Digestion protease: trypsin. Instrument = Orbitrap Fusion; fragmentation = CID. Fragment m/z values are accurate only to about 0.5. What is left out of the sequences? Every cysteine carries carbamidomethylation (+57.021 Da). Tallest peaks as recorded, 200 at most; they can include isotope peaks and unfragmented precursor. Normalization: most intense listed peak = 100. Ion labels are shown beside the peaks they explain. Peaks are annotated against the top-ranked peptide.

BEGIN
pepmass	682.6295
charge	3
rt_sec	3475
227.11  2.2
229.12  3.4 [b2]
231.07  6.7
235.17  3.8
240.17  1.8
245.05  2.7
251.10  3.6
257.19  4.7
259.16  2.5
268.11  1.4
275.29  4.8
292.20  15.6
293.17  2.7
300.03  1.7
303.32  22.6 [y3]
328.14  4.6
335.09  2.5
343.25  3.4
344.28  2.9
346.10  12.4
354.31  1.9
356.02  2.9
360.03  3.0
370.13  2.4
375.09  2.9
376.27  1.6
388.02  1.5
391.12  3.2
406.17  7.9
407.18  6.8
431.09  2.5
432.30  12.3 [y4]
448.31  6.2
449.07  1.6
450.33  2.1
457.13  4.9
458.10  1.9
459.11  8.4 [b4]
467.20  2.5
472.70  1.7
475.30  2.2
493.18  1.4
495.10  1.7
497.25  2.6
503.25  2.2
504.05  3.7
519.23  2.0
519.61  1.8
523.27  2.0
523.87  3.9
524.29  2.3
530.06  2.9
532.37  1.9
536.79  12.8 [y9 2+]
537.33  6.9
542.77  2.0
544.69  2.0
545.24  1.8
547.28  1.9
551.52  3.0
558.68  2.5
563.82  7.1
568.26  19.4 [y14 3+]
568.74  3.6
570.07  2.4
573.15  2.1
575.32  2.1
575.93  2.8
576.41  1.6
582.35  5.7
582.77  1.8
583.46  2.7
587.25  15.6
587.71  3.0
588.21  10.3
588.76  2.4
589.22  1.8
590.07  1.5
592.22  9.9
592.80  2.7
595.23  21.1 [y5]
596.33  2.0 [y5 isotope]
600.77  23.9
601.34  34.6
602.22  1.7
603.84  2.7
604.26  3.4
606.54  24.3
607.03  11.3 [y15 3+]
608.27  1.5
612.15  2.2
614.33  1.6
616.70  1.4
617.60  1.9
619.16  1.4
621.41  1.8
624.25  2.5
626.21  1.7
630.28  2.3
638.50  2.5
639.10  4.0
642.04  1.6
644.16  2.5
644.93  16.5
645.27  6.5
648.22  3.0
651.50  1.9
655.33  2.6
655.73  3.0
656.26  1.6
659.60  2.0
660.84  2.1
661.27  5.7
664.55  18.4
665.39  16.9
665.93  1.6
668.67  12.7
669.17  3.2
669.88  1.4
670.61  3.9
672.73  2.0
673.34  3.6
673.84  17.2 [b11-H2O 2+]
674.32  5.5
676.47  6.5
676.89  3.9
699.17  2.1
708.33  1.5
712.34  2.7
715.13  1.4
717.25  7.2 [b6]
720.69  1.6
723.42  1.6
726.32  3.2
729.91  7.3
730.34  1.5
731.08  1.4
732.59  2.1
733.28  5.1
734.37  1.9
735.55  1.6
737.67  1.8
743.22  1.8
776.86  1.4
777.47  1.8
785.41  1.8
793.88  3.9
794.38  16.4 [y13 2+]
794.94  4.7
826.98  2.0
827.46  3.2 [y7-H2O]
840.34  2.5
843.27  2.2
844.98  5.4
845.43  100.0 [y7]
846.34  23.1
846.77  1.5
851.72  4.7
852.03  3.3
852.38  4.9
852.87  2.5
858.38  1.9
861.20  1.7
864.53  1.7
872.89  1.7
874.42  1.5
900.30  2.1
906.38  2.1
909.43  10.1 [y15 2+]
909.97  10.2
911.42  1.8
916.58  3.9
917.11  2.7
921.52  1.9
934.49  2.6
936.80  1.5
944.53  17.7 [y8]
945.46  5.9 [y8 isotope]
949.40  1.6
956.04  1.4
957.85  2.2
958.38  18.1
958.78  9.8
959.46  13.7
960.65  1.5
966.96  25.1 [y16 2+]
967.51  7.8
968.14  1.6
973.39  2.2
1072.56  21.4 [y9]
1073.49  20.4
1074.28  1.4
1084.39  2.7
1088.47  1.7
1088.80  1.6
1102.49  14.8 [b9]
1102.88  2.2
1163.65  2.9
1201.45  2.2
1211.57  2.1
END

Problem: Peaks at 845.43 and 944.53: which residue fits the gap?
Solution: It works out to 99.10, which fits valine (V) (residue mass 99.07).

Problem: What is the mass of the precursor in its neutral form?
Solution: Computed: 2044.867 Da. Method: (m/z − 1.00728) × 3.

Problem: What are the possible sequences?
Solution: (+42.01)-ADDDEEEKKVYSYEGAR, near certain

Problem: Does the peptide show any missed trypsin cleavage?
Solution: 2, C-terminal to K8 and K9.

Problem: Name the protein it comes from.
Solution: Uncharacterized protein (AB1Y20_018008, A0AB34JPP1), residues 2 to 18.

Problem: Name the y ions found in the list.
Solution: y3, y4, y5, y7, y8, y9, y13, y14, y15 and y16.

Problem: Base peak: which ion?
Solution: m/z 845.43 is labelled y7, which refers to the last 7 residues (YSYEGAR), charge 1+.